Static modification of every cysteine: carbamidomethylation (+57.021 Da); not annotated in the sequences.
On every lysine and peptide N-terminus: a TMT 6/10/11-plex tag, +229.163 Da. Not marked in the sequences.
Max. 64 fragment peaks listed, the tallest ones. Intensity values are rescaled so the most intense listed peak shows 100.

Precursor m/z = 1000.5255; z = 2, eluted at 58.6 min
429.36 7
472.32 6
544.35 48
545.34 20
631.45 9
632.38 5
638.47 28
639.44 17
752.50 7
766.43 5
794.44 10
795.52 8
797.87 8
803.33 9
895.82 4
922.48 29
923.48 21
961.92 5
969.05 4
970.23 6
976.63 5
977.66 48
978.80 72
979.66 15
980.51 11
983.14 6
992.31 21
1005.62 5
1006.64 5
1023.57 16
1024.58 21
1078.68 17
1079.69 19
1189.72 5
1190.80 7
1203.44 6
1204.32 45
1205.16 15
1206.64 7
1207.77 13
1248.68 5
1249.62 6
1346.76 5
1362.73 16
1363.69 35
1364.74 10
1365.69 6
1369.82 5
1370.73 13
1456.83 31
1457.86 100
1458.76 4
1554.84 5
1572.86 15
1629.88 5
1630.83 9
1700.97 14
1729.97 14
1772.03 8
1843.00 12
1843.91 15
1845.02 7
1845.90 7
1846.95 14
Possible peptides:
#1 AQDSYQTPQNPGIVPR (secure)
Chemical formula: C84[13C]4H139N24[15N]O28 | Monoisotopic mass: 1999.0326 Da | Precursor mass error: +1.9 ppm | Share of listed intensity explained: 38% | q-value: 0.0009 | From protein: Serine/threonine-protein kinase SMG1 (SMG1, Q96Q15) | Residues: 2233-2248 | Species: Homo sapiens | Observed mass: 1999.036 Da | Residues whose order the peaks leave open: A1-Q2, P8-Q9, P11-I13, V14-R16
Peak assignments: 638.47 -> y6, 752.50 -> y7 +N, 977.66 -> y9 +PQ, 1078.68 -> y10 +T, 1206.64 -> y11 +Q, 1369.82 -> y12 +Y, 1456.83 -> y13 +S, 429.36 -> b2 +AQ, 544.35 -> b3 +D, 631.45 -> b4 +S, 794.44 -> b5 +Y, 922.48 -> b6 +Q, 1023.57 -> b7 +T, 1248.68 -> b9 +PQ, 1362.73 -> b10 +N, 1629.88 -> b13 +PGI, 1189.72 -> y11-NH3, 1554.84 -> y14-NH3, 1005.62 -> b7-H2O, 766.43 -> a5, 1700.97 -> a14, 545.34 -> b3 iso1, 632.38 -> b4 iso1, 923.48 -> b6 iso1

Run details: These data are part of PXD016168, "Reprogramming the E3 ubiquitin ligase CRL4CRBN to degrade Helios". Biological source: Homo sapiens. Conditions of this sample: run type: fraction series; strain: Jurkat; material: cells; health: T-cell acute lymphoblastic leukemia cell line; time: 4 hours; tmt channels: vehicle (DMSO) x3, ALV1 1 µM, ALV2 1 µM; fraction: 21. Peptides were produced with trypsin as the protease. Fragment spectra were generated by CID and measured on Orbitrap Fusion Lumos. The fragment scans are low resolution (about ±0.5 m/z).